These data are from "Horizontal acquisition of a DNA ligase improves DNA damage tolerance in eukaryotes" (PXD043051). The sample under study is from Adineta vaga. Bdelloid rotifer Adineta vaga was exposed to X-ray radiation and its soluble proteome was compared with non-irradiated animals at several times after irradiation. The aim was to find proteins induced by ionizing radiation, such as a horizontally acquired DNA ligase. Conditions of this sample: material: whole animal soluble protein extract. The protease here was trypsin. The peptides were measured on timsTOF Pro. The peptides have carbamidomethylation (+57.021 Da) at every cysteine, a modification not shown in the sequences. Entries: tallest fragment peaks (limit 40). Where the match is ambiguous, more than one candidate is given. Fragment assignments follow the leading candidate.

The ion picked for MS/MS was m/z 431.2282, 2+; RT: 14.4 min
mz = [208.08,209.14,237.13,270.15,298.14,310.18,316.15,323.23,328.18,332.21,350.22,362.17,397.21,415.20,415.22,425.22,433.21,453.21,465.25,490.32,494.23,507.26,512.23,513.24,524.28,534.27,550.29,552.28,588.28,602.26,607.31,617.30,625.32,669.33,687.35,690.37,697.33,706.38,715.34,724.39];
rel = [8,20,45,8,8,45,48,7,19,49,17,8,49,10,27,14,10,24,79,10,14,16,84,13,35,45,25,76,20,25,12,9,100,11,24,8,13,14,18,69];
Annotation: 209.14 a2+ | 237.13 b2+ | 298.14 int. IDS-H2O | 310.18 y2+ | 316.15 int. IDS | 332.21 b3-H2O+ | 350.22 b3+ | 397.21 y3+ | 415.22 int. VIDS | 465.25 b4+ | 494.23 y4-H2O+ | 512.23 y4+ | 524.28 a5+ | 534.27 b5-H2O+ | 552.28 b5+ | 607.31 y5-H2O+ | 625.32 y5+ | 687.35 a6+ | 697.33 b6-H2O+ | 706.38 y6-H2O+ | 715.34 b6+ | 724.39 y6+
Best candidate: HVIDSYK
Confidence: very strong
Mods: none
Precursor mass error: +3.0 ppm
Share of listed intensity explained: 78%
Bonds covered: 6 of 6
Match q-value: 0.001
Source protein: Uncharacterized protein (EDS130_LOCUS14141, A0A814FNX1)
Observed mass: 860.442 Da
Termini: one end was not made by the enzyme